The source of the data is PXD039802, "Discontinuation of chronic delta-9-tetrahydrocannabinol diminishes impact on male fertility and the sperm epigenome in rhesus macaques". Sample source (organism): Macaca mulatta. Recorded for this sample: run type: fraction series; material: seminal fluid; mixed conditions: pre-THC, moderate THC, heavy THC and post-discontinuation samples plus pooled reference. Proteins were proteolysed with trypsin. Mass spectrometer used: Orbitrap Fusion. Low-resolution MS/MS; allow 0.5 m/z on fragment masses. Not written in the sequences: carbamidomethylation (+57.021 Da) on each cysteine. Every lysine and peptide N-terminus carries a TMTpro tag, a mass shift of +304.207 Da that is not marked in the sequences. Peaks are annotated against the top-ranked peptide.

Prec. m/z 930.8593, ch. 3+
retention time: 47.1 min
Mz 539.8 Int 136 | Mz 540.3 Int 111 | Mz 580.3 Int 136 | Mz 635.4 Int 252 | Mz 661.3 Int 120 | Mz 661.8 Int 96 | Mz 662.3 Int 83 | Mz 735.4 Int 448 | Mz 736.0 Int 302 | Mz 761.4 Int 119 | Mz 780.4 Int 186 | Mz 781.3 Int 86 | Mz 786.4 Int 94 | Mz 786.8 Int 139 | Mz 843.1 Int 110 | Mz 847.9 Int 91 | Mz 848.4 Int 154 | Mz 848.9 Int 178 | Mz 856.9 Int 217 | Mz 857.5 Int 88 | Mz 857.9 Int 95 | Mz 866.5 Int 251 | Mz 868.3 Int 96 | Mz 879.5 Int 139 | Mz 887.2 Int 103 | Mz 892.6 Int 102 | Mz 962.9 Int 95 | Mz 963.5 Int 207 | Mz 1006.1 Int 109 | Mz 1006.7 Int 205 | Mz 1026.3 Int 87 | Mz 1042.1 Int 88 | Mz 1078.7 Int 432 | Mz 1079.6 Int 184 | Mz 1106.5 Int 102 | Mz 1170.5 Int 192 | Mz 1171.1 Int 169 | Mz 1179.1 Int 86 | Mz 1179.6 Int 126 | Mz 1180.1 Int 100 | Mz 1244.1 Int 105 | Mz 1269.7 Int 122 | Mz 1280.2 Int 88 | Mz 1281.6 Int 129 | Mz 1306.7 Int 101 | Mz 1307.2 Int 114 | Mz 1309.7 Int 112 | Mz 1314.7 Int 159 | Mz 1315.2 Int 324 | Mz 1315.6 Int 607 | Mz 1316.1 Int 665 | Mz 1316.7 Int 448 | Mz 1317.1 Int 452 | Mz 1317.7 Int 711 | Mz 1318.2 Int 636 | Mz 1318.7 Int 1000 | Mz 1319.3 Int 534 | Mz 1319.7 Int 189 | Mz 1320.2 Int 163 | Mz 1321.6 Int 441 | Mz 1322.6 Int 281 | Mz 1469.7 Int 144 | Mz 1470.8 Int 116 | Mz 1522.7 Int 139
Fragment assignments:
ion	m/z
y2 +EK	580.3
y4 +AE	780.4
y6 +GK	1269.7
y6^2	635.4
y8 +AE	1469.7
y8^2	735.4
y10^2 +QD	856.9
y12^2 +PD	962.9
y13^2 +K	1179.6
b2 +EK	866.5
b4 +PD	1078.7
b4^2	539.8
b6 +QD	1321.6
b6^2	661.3
b8^2 +AE	761.4
b10^2 +GK	1006.1
b11^2 +A	1042.1
b12^2 +E	1106.5
b13^2 +E	1170.5
y4 M+1	781.3
b4 M+1	1079.6
b6 M+1	1322.6
y8 M+1	1470.8
Best match: EKPDQDAEGKAEEK - very strong, 99%
Molecular formula: C96[13C]28H204N22[15N]8O40 | Theoretical neutral mass: 2789.5553 Da | Matched intensity: 32% | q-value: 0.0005 | Observed mass: 2789.556 Da